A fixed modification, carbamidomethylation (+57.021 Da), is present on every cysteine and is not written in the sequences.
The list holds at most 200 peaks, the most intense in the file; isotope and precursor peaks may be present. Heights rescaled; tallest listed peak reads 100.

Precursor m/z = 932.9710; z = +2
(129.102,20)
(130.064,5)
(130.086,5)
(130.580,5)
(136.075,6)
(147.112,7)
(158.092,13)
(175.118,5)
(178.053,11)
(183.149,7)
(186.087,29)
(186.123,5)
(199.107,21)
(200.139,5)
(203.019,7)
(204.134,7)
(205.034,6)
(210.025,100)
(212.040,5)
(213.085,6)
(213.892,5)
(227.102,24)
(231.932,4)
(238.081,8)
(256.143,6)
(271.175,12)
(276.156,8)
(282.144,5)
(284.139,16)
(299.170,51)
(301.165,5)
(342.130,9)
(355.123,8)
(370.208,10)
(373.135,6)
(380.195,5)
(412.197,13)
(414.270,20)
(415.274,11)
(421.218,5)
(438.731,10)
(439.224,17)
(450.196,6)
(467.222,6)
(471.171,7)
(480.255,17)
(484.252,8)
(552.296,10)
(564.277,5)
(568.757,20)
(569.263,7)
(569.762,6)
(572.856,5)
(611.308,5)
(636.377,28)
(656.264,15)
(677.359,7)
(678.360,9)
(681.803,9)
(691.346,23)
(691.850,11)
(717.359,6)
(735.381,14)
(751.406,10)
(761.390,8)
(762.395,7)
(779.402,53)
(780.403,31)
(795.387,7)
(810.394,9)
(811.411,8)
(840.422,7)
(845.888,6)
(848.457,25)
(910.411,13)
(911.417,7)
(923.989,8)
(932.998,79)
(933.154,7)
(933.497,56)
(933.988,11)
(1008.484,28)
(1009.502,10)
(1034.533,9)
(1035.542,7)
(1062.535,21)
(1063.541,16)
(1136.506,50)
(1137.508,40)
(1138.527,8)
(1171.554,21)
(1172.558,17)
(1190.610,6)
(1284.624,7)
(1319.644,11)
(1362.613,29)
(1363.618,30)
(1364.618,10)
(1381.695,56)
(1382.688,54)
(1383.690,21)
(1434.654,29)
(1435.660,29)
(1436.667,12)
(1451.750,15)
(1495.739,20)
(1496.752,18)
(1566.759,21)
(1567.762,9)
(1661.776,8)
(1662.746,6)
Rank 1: NALANPLYCPDYRIGK, 99%
Mods: only the fixed ones | Formula: C83H129N23O24S | Monoisotopic mass: 1863.9302 Da | Precursor error: -1.5 ppm | Explained intensity: 34% | Bonds covered: 12 of 15 | Taxon: Homo sapiens | Order not fixed by the main ion series: N1-A2, Y12-I14
Marked peaks: [(129.102, "y1-H2O+"), (130.086, "y1-NH3+"), (136.075, "immonium Y"), (147.112, "y1+"), (158.092, "a2+"), (186.087, "b2+"), (186.123, "y2-H2O+"), (204.134, "y2+"), (271.175, "a3+"), (282.144, "b3-NH3+"), (299.170, "b3+"), (370.208, "b4+"), (467.222, "b5-NH3+"), (484.252, "b5+"), (564.277, "b6-NH3+"), (636.377, "y5+"), (677.359, "b7-NH3+"), (691.346, "y11++"), (691.850, "y11++ isotope"), (751.406, "y6+"), (840.422, "y14++"), (848.457, "y7+"), (1008.484, "y8+"), (1171.554, "y9+"), (1172.558, "y9+ isotope"), (1284.624, "y10+"), (1381.695, "y11+"), (1382.688, "y11+ isotope"), (1383.690, "y11+ 2nd isotope"), (1495.739, "y12+"), (1496.752, "y12+ isotope"), (1566.759, "y13+"), (1567.762, "y13+ isotope"), (1661.776, "b14+")]
Probably mixed in: RPPEPTTPWQEDPEPEDENLYEK, 3+, precursor 932.76. Ions: y2+ 276.156, b4+ 480.255, b7+ 779.402, y6+ 795.387, y7+ 910.411, b9+ 1062.535, y9+ 1136.506, b12+ 1434.654

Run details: Organisms in this study: Homo sapiens and Mus musculus. The protease here was trypsin. The mass spectrometer used for acquisition was Q Exactive.